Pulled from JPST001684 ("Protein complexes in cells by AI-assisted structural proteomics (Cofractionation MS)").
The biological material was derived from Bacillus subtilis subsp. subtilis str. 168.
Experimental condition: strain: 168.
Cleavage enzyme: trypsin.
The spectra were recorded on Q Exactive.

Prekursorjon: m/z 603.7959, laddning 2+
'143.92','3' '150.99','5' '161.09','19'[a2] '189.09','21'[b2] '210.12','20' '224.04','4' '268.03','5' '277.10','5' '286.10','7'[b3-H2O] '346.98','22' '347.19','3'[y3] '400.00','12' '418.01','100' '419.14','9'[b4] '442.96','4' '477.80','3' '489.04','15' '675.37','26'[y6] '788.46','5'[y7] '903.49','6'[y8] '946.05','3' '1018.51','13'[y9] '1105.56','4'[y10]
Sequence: TSDDISIQAEK
Estimated probability: 99%
Modifications: none
Molecular formula: C49H83N13O22
Calculated mass: 1205.5776 Da
Explained intensity: 36%
Cleavages seen: 6 of 10
Order not shown by the fragments: S6-Q8, A9-K11